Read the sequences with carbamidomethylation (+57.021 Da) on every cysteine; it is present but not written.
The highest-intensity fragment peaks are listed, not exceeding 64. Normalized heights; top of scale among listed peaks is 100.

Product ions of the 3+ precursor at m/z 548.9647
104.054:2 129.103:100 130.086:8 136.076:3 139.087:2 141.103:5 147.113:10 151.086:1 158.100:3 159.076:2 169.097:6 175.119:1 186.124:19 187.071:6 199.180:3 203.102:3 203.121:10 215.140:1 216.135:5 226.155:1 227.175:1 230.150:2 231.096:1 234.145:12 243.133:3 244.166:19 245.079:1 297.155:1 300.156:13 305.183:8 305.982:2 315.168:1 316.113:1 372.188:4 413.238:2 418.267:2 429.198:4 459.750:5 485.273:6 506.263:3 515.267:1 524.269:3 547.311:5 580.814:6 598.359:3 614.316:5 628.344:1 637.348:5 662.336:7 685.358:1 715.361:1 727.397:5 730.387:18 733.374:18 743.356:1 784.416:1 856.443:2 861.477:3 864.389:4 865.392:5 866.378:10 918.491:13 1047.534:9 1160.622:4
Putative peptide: GKGEILEGKADEIASK 98%
Mods: none
Chemical formula: C70H121N19O26
Calculated mass: 1643.8730 Da
Bond coverage: 13 of 15
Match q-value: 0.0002
Taxon: Clostridioides difficile
Neutral mass: 1643.872 Da
Residues whose order the peaks leave open: G1-K2, G3-E4
Annotated peaks: y1-H2O = 129.10; b2 = 186.12; y14²⁺ = 730.39; y7 = 733.37; GEI internal = 300.16; y9 = 918.49; y2 = 234.15; y1 = 147.11; y10 = 1047.53; y3 = 305.18; y1-NH3 = 130.09; y6 = 662.34; GE internal = 187.07; y11²⁺ = 580.81; b2-NH3 = 169.10; b5 = 485.27; b12²⁺ = 614.32; y5 = 547.31; y2-H2O = 216.14; y12²⁺ = 637.35; y9²⁺ = 459.75; b7 = 727.40; y11 = 1160.62; ADEI internal = 429.20; b4 = 372.19; IL-CO internal = 199.18; y8 = 861.48; b6 = 598.36; y10²⁺ = 524.27; EI internal = 243.13; GEIL internal = 413.24; AS internal = 159.08; y4 = 418.27; y10-H2O²⁺ = 515.27; y7-H2O = 715.36; IL internal = 227.18; b8 = 784.42; EI-CO internal = 215.14; ADE internal = 316.11; DE internal = 245.08; KGE-H2O internal = 297.16; KGE internal = 315.17; y12-H2O²⁺ = 628.34

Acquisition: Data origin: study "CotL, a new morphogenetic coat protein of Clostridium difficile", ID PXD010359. Sample origin: Clostridioides difficile 630. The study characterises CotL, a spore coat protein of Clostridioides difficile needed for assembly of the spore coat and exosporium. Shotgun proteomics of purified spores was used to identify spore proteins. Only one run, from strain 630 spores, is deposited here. Sample conditions: strain: 630; material: spores; extract: total spore proteins, urea 8 M. Digestion enzyme: trypsin. Acquired on Q Exactive HF with HCD.